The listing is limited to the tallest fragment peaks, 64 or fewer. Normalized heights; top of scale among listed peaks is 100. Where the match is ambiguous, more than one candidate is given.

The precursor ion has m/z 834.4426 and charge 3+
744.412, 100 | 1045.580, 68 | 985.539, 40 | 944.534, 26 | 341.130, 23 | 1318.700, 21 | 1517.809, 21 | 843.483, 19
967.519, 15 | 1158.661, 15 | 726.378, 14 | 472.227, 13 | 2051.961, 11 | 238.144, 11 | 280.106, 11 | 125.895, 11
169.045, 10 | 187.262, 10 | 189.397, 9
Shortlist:
* GTKGDATILQPTC[Carbamidomethyl]ITTVPLIMDR 0.90
Chemical formula: C107H185N29O35S2; Calculated monoisotopic mass: 2500.3029 Da; Precursor error: +1.2 ppm; Cleavages seen: 7 of 22; Species: Trichoplusia ni; Neutral mass: 2500.306 Da
Peak annotations: 472.227 int. PTC[Carbamidomethyl]I, 726.378 b8-H2O, 744.412 y6, 843.483 y7, 944.534 y8, 967.519 b10-H2O, 985.539 b10, 1045.580 y9, 1158.661 y10, 1318.700 y11

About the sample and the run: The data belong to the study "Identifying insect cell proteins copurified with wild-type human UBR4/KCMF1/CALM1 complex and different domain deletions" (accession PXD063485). Derived from Trichoplusia ni. Conditions of this sample: strain: High Five cells; material: purified recombinant human UBR4/KCMF1/CALM1 complex with copurified insect proteins; extract: HisTrap affinity and size-exclusion purification. Protein digestion was performed with trypsin. MS2 spectra: HCD, acquired on Orbitrap Exploris 480.